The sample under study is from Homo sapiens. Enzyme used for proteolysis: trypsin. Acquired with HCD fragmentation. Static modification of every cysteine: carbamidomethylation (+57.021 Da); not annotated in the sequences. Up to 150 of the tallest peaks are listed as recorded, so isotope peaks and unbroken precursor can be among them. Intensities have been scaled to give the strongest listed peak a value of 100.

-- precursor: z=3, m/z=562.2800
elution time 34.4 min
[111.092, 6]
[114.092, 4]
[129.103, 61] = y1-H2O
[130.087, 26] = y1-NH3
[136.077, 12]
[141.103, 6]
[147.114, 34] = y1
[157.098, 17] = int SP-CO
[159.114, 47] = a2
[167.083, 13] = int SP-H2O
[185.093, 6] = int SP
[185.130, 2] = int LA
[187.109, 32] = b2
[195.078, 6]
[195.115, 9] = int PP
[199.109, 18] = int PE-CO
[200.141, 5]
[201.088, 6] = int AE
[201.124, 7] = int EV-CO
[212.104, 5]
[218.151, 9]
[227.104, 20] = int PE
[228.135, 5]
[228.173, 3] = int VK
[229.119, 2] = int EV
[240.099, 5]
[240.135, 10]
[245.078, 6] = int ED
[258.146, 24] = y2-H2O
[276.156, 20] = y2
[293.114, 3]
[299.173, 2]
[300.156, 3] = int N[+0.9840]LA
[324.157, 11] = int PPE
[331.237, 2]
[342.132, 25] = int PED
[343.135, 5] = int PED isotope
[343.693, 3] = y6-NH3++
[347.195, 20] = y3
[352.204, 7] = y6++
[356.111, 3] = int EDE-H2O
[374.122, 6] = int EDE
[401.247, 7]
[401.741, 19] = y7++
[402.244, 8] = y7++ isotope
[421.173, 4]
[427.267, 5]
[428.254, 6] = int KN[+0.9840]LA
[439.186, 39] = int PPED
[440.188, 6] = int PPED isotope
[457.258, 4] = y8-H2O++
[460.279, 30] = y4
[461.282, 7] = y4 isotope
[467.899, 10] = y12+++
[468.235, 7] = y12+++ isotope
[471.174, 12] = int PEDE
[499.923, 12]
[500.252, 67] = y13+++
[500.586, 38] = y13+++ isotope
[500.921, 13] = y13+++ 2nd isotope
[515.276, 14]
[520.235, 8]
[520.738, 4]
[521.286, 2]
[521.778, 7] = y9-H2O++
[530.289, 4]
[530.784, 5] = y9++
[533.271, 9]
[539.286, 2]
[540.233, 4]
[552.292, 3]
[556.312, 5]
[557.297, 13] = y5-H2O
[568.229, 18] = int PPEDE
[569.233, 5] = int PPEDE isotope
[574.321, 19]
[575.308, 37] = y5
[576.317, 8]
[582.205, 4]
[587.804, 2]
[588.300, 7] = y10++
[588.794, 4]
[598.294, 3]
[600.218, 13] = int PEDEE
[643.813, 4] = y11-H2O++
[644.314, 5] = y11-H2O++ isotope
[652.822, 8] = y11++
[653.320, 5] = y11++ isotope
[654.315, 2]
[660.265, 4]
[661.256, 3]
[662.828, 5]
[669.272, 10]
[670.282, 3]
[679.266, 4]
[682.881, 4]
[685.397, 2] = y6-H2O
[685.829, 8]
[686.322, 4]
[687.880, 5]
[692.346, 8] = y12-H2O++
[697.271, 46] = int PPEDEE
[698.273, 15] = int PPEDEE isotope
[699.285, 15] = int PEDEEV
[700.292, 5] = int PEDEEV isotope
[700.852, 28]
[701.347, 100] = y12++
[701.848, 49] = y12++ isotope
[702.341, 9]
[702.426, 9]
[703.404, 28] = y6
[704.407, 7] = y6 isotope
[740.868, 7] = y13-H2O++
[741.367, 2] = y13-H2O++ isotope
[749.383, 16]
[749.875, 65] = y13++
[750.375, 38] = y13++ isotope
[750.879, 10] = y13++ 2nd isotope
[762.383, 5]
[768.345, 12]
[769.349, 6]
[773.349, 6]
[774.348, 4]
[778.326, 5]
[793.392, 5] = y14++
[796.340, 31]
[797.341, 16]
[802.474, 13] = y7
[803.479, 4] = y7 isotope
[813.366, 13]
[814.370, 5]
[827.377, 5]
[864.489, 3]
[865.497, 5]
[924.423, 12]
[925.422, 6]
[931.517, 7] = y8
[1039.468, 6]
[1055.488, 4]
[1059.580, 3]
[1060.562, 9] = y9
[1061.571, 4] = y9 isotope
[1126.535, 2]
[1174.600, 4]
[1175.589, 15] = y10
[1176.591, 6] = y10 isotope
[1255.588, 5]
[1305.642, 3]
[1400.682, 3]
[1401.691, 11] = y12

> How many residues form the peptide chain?
15 amino acid residues.

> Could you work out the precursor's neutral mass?
The expression (m/z − 1.00728) × 3 evaluates to 1683.818 Da.

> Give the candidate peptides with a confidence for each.
VSPPEDEEVKN[+0.9840]LAEK
Chance of being right: 90%